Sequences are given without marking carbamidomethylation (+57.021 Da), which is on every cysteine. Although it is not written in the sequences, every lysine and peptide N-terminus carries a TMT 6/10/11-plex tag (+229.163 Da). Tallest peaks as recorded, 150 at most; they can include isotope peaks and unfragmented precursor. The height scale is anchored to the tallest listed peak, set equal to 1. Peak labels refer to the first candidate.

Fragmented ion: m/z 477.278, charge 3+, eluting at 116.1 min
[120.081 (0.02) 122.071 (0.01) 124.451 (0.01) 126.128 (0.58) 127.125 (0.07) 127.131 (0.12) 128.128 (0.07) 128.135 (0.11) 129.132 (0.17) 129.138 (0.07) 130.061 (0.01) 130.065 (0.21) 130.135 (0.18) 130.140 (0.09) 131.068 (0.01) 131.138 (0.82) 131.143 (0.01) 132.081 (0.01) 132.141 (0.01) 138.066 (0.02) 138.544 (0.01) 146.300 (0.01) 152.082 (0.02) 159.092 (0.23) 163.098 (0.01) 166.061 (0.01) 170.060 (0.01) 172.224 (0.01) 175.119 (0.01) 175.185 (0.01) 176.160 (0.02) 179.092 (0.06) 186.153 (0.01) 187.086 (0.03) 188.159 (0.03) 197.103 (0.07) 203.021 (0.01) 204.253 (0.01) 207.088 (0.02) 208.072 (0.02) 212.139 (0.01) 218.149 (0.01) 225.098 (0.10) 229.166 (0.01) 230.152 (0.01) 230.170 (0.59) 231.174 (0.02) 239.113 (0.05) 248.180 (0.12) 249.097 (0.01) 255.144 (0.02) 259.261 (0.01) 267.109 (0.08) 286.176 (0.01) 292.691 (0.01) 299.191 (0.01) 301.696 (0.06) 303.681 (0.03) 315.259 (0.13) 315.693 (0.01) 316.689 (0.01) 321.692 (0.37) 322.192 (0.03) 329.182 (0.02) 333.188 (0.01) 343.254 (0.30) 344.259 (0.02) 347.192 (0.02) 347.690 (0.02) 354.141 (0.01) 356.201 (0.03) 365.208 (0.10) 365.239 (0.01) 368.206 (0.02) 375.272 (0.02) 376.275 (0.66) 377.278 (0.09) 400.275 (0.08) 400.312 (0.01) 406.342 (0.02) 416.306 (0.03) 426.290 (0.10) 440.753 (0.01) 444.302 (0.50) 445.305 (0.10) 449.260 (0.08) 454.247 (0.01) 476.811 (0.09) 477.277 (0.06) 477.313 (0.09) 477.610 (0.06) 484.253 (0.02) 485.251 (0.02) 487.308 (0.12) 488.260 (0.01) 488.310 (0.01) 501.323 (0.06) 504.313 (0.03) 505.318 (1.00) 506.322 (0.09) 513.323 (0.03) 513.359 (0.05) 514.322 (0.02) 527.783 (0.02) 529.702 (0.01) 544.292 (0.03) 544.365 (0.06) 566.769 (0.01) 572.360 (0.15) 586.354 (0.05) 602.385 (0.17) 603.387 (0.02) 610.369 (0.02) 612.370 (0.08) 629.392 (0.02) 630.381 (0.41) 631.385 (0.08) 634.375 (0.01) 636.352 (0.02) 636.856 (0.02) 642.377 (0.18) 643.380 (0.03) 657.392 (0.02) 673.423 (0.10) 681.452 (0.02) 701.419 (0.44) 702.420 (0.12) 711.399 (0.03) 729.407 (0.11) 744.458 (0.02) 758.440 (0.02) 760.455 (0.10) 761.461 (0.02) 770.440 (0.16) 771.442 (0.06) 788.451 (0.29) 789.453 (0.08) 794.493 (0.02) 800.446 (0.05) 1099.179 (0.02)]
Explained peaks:
| m/z | ion |
|---|---|
| 376.275 | y1 |
| 505.318 | y2 |
| 642.377 | y3 |
| 321.692 | y3^2 |
| 729.407 | y4 |
| 365.208 | y4^2 |
| 800.446 | y5 |
| 544.292 | y7^2 |
| 343.254 | b1 |
| 444.302 | b2 |
| 630.381 | b3 |
| 701.419 | b4 |
| 788.451 | b5 |
| 527.783 | b7^2 |
| 487.308 | y2-H2O |
| 711.399 | y4-H2O |
| 356.201 | y4-H2O^2 |
| 426.290 | b2-H2O |
| 612.370 | b3-H2O |
| 770.440 | b5-H2O |
| 315.259 | a1 |
| 416.306 | a2 |
| 602.385 | a3 |
| 673.423 | a4 |
| 760.455 | a5 |
| 477.277 | p^3 |
| 197.103 | internal-SH-CO |
| 207.088 | internal-SH-H2O |
| 225.098 | internal-SH |
| 239.113 | internal-HE-CO |
| 249.097 | internal-HE-H2O |
| 267.109 | internal-HE |
| 354.141 | internal-SHE |
| 159.092 | Imm-W |
| 230.170 | cleaved tag |
| 126.128 | reporter |
| 127.125 | reporter |
| 127.131 | reporter |
| 128.128 | reporter |
| 128.135 | reporter |
| 129.132 | reporter |
| 129.138 | reporter |
| 130.135 | reporter |
| 130.140 | reporter |
| 131.138 | reporter |
| 131.143 | reporter |
| 132.141 | reporter 13C |
| 231.174 | cleaved tag 13C |
| 322.192 | y3^2 13C |
| 344.259 | b1 13C |
| 377.278 | y1 13C |
| 445.305 | b2 13C |
| 477.610 | p^3 13C |
| 488.310 | y2-H2O 13C |
| 506.322 | y2 13C |
| 603.387 | a3 13C |
| 631.385 | b3 13C |
| 643.380 | y3 13C |
| 702.420 | b4 13C |
| 761.461 | a5 13C |
| 771.442 | b5-H2O 13C |
| 789.453 | b5 13C |
Best candidate: LTWASHEK (confident)
Modified residues: only the fixed ones
Theoretical neutral mass: 1428.8131 Da
Share of listed intensity explained: 82%
Bonds covered: 7 of 7

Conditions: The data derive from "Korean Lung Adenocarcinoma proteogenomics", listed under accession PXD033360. The specimen is from Homo sapiens. Sample details: material: lung tissue; clinical group: never-smoker lung adenocarcinoma without EGFR or ALK alteration; extract: tryptic peptides, high-pH reversed-phase fraction, global proteome; fraction: 17. Digestion: trypsin. Fragmentation: HCD; instrument: Q Exactive.